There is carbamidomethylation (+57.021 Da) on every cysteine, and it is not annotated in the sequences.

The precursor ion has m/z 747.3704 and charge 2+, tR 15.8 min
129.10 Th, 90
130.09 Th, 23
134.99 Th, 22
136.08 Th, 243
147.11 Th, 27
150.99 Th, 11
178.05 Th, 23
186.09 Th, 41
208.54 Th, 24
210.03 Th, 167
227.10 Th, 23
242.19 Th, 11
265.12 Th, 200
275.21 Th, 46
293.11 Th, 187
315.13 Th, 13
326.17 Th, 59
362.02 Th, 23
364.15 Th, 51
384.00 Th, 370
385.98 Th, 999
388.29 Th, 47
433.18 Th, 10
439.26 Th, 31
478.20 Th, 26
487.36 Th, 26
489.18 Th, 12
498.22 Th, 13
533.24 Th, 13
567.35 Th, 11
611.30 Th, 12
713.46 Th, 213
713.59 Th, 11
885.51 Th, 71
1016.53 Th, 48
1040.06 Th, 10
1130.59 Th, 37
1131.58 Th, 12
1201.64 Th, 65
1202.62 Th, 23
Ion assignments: 147.11 -> y_1 +K | 275.21 -> y_2 +K | 388.29 -> y_3 +L | 487.36 -> y_4 +V | 713.46 -> y_6 +PE | 885.51 -> y_8 +GD | 1130.59 -> y_10 +NM | 1201.64 -> y_11 +A | 293.11 -> b_2 +YE | 364.15 -> b_3 +A | 478.20 -> b_4 +N | 129.10 -> y_1-H2O | 130.09 -> y_1-NH3 | 265.12 -> a_2 | 315.13 -> EAN internal | 326.17 -> PEV internal | 439.26 -> PEVL internal | 567.35 -> PEVLK internal | 136.08 -> imm Y
Peptide call: YEANMGDPEVLKK
Assignment confidence: almost certain
Modifications: none | Elemental formula: C65H104N16O22S | Order taken from the database: Y1-E2, G6-D7, P8-E9

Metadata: Protein digestion was performed with trypsin. Measured on Q Exactive HF (HCD).